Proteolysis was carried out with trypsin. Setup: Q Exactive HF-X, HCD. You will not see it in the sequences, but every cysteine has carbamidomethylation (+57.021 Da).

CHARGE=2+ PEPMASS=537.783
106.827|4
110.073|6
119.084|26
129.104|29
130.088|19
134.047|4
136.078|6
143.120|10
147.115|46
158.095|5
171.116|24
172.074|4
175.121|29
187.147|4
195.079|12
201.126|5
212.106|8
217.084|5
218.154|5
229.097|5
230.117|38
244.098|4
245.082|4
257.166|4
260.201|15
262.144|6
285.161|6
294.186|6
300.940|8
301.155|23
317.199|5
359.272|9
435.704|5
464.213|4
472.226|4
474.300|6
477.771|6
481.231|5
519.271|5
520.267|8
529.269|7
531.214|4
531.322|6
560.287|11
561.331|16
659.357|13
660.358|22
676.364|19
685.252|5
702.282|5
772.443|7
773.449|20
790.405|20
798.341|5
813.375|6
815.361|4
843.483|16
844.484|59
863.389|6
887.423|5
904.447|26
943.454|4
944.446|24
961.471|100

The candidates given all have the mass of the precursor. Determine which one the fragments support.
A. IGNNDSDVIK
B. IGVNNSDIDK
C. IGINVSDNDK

A

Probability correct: 0.99
Marked peaks: {"y1": 147.12, "y2": 260.20, "y3": 359.27, "y4": 474.30, "y5": 561.33, "y6": 676.36, "y7": 790.41, "y8": 904.45, "y9": 961.47, "b2": 171.12, "b3": 285.16, "b8": 815.36, "y1-H2O": 129.10, "y1-NH3": 130.09, "y8-NH3": 887.42, "y9-H2O": 943.45, "y9-NH3": 944.45, "b8-NH3": 798.34, "a2": 143.12, "a3": 257.17, "p-NH3++": 529.27, "internal GN": 172.07, "internal NN": 229.10}
Apparently also in the isolation window: TQALVNEAAR/2 at m/z 536.80, with y1 175.12, b2 230.12, b3 301.16, y3 317.20, y5 560.29, y6 659.36, y7 772.44, y8 843.48